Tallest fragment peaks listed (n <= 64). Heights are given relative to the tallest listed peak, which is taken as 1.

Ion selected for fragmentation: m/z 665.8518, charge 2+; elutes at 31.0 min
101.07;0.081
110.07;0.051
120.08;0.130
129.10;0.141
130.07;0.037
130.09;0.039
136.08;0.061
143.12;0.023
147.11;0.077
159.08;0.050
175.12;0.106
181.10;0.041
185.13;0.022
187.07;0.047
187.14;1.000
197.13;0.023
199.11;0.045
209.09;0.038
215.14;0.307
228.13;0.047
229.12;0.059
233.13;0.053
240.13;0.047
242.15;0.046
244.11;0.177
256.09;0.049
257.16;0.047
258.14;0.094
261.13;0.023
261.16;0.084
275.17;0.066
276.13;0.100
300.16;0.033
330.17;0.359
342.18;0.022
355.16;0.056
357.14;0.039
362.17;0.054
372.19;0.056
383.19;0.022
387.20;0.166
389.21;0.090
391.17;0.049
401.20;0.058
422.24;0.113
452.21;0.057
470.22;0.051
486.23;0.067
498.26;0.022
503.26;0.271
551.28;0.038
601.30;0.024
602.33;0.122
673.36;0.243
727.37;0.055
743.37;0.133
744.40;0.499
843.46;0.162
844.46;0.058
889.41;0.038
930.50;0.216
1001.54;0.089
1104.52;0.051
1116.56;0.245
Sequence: TLDASVAAVNQGGK, 99%
Formula: C55H95N17O21
Calculated mass: 1329.6888 Da
Error: +0.2 ppm
Bond coverage: 11 of 13
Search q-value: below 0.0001
Measured neutral mass: 1329.689 Da
Order taken from the database: T1-L2
Ions assigned: [(101.07, "Imm-Q"), (129.10, "y1-H2O"), (130.09, "y1-NH3"), (147.11, "y1"), (159.08, "internal AS"), (187.07, "internal DA"), (187.14, "a2"), (197.13, "b2-H2O"), (215.14, "b2"), (229.12, "internal LD"), (240.13, "internal ASV-H2O"), (242.15, "internal VAA"), (258.14, "internal ASV"), (261.16, "y3"), (330.17, "b3"), (342.18, "internal VNQ"), (372.19, "y4-NH3"), (383.19, "b4-H2O"), (389.21, "y4"), (401.20, "b4"), (422.24, "y9^2+"), (470.22, "b5-H2O"), (486.23, "y5-NH3"), (503.26, "y5"), (602.33, "y6"), (673.36, "y7"), (727.37, "y8-NH3"), (744.40, "y8"), (843.46, "y9"), (930.50, "y10"), (1001.54, "y11"), (1116.56, "y12")]

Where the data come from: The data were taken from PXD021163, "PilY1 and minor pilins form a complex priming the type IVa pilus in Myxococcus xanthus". The sample derives from Myxococcus xanthus DK 1622. Sample details: strain: DK1622 derivative. The digesting enzyme was trypsin. Instrument: Q Exactive.